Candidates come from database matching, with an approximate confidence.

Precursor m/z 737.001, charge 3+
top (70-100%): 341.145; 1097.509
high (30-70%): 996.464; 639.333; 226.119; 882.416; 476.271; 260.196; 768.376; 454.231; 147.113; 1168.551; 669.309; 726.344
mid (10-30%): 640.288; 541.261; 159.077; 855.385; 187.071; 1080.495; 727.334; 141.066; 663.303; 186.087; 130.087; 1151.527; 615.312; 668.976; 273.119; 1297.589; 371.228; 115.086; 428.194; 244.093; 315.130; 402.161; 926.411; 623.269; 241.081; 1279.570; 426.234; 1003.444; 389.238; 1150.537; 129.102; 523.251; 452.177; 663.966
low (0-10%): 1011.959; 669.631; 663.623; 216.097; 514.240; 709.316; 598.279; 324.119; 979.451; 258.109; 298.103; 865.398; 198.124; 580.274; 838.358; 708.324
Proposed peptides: {"GEPQDLSGQEATNNEYSEIK": 0.98}
Formula: C91H141N25O39
Calculated mass: 2207.9818 Da
Intensity explained: 74%
Cleavages seen: 13 of 19
Taxon: Homo sapiens
Observed mass: 2207.981 Da
Residues the ladder does not order: G1-E2, P3-L6, S7-Q9
Ion assignments:
ion	m/z
int(PQD)	341.145
y9	1097.509
y8	996.464
y5	639.333
int(PQ)	226.119
y7	882.416
y4	476.271
y2	260.196
y6	768.376
int(PQDL)	454.231
y1	147.113
y10	1168.551
b6	640.288
int(PQDLS)	541.261
a2	159.077
b2	187.071
int(GQ)	186.087
y1-NH3	130.087
y10-NH3	1151.527
int(SGQ)	273.119
y11	1297.589
y3-H2O	371.228
int(QD)	244.093
int(GQE)	315.130
int(SGQE)	402.161
b6-NH3	623.269
y11-H2O	1279.570
y18-NH3²⁺	1003.444
y3	389.238
y10-H2O	1150.537
y1-H2O	129.102
y18²⁺	1011.959
int(TN)	216.097
b7-H2O	709.316
int(PQDLSG)	598.279
int(QE)	258.109
y7-NH3	865.398
int(PQ-CO)	198.124

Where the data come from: In terms of species, the sample is from Homo sapiens. Protein digestion was performed with trypsin. Dissociation method: HCD.